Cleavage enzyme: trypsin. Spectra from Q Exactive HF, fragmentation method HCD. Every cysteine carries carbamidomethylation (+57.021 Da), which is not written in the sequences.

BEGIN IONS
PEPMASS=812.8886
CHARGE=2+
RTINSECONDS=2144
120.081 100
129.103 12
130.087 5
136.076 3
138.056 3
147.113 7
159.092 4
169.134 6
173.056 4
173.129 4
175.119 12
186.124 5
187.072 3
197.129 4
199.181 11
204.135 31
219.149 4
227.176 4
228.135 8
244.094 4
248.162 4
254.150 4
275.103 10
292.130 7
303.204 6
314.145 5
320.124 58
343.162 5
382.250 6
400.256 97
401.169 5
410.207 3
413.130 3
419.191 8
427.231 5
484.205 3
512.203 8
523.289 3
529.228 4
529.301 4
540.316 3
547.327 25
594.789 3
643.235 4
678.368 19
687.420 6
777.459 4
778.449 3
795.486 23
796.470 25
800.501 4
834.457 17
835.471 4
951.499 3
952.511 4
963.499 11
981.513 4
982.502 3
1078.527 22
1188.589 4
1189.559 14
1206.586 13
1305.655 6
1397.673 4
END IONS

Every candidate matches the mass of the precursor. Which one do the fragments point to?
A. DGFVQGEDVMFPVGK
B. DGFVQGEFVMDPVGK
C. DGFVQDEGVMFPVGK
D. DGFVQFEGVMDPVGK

DGFVQDEGVMFPVGK (C). The b and y ion matches total 12 for A, 10 for B, 14 for C and 10 for D.

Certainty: 0.99
Interpreted peaks:
- y1 +K, 147.113
- y2 +G, 204.135
- y3 +V, 303.204
- y4 +P, 400.256
- y5 +F, 547.327
- y6 +M, 678.368
- y8 +GV, 834.457
- y9 +E, 963.499
- y10 +D, 1078.527
- y11 +Q, 1206.586
- y12 +V, 1305.655
- b2 +DG, 173.056
- b3 +F, 320.124
- b4 +V, 419.191
- y1-H2O, 129.103
- y1-NH3, 130.087
- y2-H2O, 186.124
- y11-NH3, 1189.559
- y11-H2O(2+), 594.789
- a3, 292.130
- int(PV-CO), 169.134
- int(EG), 187.072
- int(PV), 197.129
- int(VQ), 228.135
- int(QD), 244.094
- int(PVG), 254.150
- int(VQD), 343.162
- int(DEGV), 401.169
- imm(F), 120.081